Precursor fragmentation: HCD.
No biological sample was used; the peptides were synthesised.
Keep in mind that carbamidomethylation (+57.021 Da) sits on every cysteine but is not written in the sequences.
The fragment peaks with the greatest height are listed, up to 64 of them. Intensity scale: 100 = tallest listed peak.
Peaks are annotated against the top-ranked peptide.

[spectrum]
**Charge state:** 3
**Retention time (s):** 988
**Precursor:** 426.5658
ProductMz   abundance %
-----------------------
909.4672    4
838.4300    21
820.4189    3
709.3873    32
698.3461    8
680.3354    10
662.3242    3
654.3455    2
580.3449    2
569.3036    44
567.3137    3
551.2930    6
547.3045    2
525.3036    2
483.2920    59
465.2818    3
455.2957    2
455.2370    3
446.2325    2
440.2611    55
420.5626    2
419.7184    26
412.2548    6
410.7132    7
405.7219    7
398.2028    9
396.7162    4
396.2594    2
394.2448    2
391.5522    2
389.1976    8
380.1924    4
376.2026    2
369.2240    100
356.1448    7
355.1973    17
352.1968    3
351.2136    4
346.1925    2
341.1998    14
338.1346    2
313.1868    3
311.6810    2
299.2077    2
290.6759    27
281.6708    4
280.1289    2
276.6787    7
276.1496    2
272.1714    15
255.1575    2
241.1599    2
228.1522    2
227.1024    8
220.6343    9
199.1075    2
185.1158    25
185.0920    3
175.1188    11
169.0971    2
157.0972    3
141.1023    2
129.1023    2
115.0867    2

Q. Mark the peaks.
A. y1 (175.12); y2 (272.17); y3 (369.22); y3²⁺ (185.12); y4 (440.26); y4²⁺ (220.63); y5 (569.30); y6 (698.35); y7²⁺ (398.20); y10²⁺ (547.30); b2 (185.09); b3 (313.19); b3²⁺ (157.10); b4 (412.25); b5 (483.29); b6 (580.34); b6²⁺ (290.68); b7 (709.39); b7²⁺ (355.20); b8 (838.43); b8²⁺ (419.72); b9 (909.47); b9²⁺ (455.24); y3-H2O (351.21); y3-NH3 (352.20); y5-H2O (551.29); y5-H2O²⁺ (276.15); y6-H2O (680.34); y7-H2O²⁺ (389.20); b4-H2O (394.24); b5-H2O (465.28); b6-H2O²⁺ (281.67); b7-H2O²⁺ (346.19); b8-H2O (820.42); b8-H2O²⁺ (410.71); b9-H2O²⁺ (446.23); a5 (455.30); parent-H2O³⁺ (420.56); int AP-CO (141.10); int AP (169.10); int PE-CO (199.11); int PE (227.10); int KVA (299.21); int PEE-H2O (338.13); int PEE (356.14); int PKVA (396.26)

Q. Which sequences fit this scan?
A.
1. SPKVAPEEAPPR | very high, 99%

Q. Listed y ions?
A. y1, y2, y3, y4, y5, y6, y7 and y10.

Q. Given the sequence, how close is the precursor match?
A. The theoretical value, m/z 426.5665, yields a relative error of -1.5 ppm.

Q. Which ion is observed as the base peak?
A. Ion y3 is the peak at m/z 369.2240: the last 3 residues (PPR), charge 1+.